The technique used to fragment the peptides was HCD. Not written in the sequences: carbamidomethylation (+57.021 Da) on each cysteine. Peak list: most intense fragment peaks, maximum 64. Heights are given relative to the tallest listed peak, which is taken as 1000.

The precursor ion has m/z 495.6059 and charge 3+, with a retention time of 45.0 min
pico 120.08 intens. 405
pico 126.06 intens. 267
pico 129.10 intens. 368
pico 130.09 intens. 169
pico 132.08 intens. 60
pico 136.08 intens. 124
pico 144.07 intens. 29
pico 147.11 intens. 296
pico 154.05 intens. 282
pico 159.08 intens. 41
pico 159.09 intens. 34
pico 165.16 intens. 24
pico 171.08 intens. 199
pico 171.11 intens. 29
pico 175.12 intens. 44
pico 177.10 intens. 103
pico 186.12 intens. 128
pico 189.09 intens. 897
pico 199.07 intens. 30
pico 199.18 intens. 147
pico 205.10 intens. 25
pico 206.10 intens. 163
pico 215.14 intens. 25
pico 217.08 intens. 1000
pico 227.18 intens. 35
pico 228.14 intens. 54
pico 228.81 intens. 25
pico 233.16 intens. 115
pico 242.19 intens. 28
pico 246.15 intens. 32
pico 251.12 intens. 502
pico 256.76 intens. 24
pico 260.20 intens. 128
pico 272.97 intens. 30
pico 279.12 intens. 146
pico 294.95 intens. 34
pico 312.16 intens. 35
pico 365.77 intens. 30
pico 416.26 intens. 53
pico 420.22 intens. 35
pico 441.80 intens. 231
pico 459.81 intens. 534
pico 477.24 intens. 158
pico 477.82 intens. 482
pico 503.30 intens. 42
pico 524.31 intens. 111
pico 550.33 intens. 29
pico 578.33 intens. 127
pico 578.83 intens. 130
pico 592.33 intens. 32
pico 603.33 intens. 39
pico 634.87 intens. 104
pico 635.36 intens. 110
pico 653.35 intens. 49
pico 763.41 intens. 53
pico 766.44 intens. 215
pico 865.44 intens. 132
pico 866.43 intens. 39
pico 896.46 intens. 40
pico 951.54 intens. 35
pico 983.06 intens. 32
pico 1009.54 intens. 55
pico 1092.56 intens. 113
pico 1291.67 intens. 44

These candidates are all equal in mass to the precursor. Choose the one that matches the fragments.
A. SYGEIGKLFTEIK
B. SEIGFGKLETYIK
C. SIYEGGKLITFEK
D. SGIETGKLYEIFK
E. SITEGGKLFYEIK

B: SEIGFGKLETYIK.

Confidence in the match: very strong
Peak identities:
217.08  b2
189.09  a2
120.08  F immonium
129.10  y1-H2O
147.11  y1
766.44  y6
130.09  y1-NH3
578.83  y10++ isotope
260.20  y2
186.12  internal-GK
578.33  y10++
136.08  Y immonium
524.31  y4
634.87  y11++
177.10  internal-GF-CO
653.35  y5
312.16  b3-H2O
951.54  y8
199.07  b2-H2O
171.11  internal-IG
242.19  y2-H2O
205.10  internal-GF